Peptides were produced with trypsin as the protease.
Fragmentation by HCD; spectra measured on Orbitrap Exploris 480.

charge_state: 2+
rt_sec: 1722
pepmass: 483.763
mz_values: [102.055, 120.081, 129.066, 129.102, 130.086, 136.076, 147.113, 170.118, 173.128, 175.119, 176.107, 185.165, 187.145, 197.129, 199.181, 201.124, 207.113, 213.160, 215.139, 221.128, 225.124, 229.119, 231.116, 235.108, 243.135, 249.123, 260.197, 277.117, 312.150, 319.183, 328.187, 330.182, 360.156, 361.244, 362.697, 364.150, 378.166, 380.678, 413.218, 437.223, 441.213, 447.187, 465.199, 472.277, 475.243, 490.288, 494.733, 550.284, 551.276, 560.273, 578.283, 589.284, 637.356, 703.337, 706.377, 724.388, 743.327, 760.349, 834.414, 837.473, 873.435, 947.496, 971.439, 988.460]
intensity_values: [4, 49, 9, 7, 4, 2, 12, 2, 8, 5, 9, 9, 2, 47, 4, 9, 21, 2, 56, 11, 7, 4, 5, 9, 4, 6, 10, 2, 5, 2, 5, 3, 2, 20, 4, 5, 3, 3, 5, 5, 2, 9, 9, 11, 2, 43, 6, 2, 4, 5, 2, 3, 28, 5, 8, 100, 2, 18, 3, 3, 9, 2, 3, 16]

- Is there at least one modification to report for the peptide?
  No, nothing to report.

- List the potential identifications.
  1. EISFETLK, probability 0.99

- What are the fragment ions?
  a1 102.055, imm(F) 120.081, y1-H2O 129.102, y1-NH3 130.086, y1 147.113, IS-CO internal 173.128, IS internal 201.124, SF-CO internal 207.113, a2 215.139, b2-H2O 225.124, SF internal 235.108, b2 243.135, y2 260.197, FE internal 277.117, y5++ 319.183, FET-H2O internal 360.156, y3 361.244, y6++ 362.697, SFE internal 364.150, FET internal 378.166, SFET internal 465.199, y4-H2O 472.277, p-NH3++ 475.243, y4 490.288, y5 637.356, y6-H2O 706.377, y6 724.388, y7 837.473
Apparently also in the isolation window: FTVIDLGNNYHR [z=3] - y1 175.119, b2 249.123, y4 589.284, y6 760.349, y7 873.435, y8 988.460